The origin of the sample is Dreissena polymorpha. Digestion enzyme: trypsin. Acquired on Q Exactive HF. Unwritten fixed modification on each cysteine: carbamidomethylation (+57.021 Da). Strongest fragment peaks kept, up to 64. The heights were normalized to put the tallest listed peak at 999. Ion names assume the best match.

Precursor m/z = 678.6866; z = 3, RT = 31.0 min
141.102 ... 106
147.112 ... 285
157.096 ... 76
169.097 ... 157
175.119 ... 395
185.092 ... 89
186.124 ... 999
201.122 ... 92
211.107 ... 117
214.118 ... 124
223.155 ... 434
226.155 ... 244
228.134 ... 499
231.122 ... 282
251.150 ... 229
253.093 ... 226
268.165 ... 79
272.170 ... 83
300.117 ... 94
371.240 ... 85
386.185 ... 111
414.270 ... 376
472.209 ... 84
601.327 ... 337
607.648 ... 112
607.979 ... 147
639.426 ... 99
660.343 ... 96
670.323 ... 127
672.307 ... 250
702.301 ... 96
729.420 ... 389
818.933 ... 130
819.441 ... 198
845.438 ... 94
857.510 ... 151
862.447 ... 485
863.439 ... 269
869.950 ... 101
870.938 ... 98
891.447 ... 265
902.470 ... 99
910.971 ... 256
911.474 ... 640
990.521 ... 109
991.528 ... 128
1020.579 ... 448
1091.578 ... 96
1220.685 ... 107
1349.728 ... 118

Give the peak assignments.
y1 +R (175.12) | y2 +P (272.17) | y3 +V (371.24) | y3^2 (186.12) | y5 +TE (601.33) | y6 +K (729.42) | y7 +K (857.51) | y8 +Y (1020.58) | y10 +TV (1220.69) | y11 +E (1349.73) | y14^2 +GTE (818.93) | y15^2 +S (862.45) | y16^2 +P (910.97) | y16^3 (607.65) | b2 +NV (214.12) | y16-17^2 (902.47) | y16^3 M+1 (607.98) | y14^2 M+1 (819.44)

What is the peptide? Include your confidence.
- NVPSGTEETVYKKTEVPR | confident, 99%